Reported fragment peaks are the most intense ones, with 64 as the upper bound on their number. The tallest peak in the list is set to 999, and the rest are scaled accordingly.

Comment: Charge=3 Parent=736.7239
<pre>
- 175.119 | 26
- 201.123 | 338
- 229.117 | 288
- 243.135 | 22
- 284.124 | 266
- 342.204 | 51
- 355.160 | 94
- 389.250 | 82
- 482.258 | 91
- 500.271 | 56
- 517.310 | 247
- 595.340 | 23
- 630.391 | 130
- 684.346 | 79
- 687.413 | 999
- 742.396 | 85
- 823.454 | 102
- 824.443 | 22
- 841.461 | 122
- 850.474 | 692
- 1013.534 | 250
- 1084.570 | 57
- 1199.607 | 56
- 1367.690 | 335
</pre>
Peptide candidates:
1. DLLGTLEVPADAYYGIQTLR (prob. 99%)
Mods: none; Share of listed intensity explained: 100%; Bond coverage: 14 of 19; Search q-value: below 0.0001; Protein: Aspartate ammonia-lyase (aspA, Q88C45); Observed mass: 2207.150 Da; Order taken from the database: D1-L2, G4-T5, L6-E7, P9-A10, T18-L19
Fragment assignments: {"y1": 175.119, "a2": 201.123, "b2": 229.117, "int. LE": 243.135, "int. PAD": 284.124, "b3": 342.204, "int. PADA": 355.160, "y3": 389.250, "b5-18": 482.258, "b5": 500.271, "y4": 517.310, "b6-18": 595.340, "y5": 630.391, "y12^2": 684.346, "y6": 687.413, "b7": 742.396, "b8-18": 823.454, "b8": 841.461, "y7": 850.474, "y8": 1013.534, "y9": 1084.570, "y10": 1199.607, "y12": 1367.690}

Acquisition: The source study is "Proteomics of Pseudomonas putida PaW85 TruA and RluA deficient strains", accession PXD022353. This sample is of Pseudomonas putida KT2440 origin. Sample details: strain: PaW85 (KT2440 isogenic); material: whole cells; genotype: rluA deletion; medium: M9 glucose + casamino acids; time: mid-log phase. Enzyme used for proteolysis: trypsin. The instrument used was LTQ Orbitrap XL.